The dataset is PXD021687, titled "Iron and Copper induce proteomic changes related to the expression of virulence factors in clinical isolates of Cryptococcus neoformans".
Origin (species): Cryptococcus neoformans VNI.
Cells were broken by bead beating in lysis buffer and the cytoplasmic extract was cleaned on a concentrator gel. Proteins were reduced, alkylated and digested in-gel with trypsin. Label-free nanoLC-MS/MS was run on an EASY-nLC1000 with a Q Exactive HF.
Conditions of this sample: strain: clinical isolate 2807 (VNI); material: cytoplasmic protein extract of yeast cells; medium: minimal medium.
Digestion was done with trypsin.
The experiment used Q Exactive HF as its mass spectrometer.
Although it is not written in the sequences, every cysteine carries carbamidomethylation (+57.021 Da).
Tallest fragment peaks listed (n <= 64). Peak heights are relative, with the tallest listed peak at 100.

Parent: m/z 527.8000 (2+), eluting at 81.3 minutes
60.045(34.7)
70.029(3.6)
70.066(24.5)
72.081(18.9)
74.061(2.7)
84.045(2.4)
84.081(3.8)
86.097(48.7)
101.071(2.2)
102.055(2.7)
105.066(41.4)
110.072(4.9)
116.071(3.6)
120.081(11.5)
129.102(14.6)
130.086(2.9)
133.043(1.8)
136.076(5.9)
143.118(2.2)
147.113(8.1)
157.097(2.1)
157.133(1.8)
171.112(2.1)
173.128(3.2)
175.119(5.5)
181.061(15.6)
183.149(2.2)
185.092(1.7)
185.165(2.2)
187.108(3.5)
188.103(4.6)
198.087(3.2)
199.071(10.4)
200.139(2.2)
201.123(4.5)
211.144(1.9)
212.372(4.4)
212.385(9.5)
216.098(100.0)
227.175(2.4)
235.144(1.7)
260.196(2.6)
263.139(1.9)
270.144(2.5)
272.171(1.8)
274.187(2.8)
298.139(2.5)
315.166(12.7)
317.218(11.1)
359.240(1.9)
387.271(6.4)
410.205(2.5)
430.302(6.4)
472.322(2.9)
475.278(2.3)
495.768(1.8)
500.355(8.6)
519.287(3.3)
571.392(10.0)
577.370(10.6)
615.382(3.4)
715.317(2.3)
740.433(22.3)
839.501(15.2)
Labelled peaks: a1 at 60.045 | imm V at 72.081 | imm Q-NH3 at 84.045 | imm K-NH3 at 84.081 | imm L/I at 86.097 | imm Q at 101.071 | imm F at 120.081 | y1-H2O at 129.102 | y1-NH3 at 130.086 | imm Y at 136.076 | int. IG-CO at 143.118 | y1 at 147.113 | int. IG at 171.112 | a2 at 188.103 | b2-H2O at 198.087 | b2-NH3 at 199.071 | b2 at 216.098 | int. VY-CO at 235.144 | y2 at 260.196 | int. VY at 263.139 | b3-NH3 at 298.139 | b3 at 315.166 | y3 at 317.218 | int. VYF at 410.205 | y4 at 430.302 | parent-NH3(2+) at 519.287 | y5 at 577.370 | y6 at 740.433 | y7 at 839.501
Assignment: SQVYFIGLK [99%]
PTMs: none
Calculated mass: 1053.5859 Da
Error: -0.4 ppm
Bond coverage: 7 of 8
Protein match: PITH domain-containing protein (CNAG_02965, J9VH40)
Observed mass: 1053.585 Da
Likely interfering peptide: NFHASASPSLALLVR, 3+, precursor 528.30. Ions: y1 at 175.119 | y2 at 274.187 | y3 at 387.271 | y4 at 500.355 | y5 at 571.392 | b7 at 715.317